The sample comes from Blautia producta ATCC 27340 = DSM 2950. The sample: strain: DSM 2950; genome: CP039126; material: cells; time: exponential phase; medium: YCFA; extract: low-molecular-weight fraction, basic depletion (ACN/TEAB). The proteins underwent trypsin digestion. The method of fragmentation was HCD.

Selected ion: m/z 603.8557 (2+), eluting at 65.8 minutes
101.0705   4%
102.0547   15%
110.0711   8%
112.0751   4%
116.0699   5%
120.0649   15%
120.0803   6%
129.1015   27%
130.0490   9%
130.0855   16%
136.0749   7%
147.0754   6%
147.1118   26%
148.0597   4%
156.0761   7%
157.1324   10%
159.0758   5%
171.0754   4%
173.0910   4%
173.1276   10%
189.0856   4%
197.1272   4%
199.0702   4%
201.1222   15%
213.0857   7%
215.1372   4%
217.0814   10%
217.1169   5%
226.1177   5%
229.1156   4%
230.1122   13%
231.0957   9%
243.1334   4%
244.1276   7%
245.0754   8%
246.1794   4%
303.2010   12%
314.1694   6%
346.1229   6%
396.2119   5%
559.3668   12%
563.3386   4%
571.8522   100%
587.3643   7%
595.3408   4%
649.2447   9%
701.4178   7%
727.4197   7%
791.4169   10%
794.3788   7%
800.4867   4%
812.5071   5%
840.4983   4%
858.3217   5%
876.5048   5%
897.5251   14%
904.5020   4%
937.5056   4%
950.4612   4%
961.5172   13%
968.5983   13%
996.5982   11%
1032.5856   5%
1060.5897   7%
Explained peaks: 120.0803 F immonium; 129.1015 y1-H2O; 130.0855 y1-NH3; 147.1118 y1; 246.1794 y2; 303.2010 y3; 396.2119 b7 2+; 559.3668 a5; 571.8522 prec-CH4SO 2+; 587.3643 b5; 595.3408 prec-NH3 2+; 727.4197 b7-CH4SO; 791.4169 b7; 840.4983 b8-CH4SO; 876.5048 a8; 897.5251 b9-CH4SO; 904.5020 b8; 937.5056 y9; 961.5172 b9; 996.5982 b10-CH4SO; 1060.5897 b10
Plausible peptides:
1) RIFGIM[Oxidation]GLGVK (firm)
Modifications: oxidation on M6
Formula: C55H95N15O13S
Mass error: +1.2 ppm
Share of listed intensity explained: 50%
Precursor neutral mass: 1205.697 Da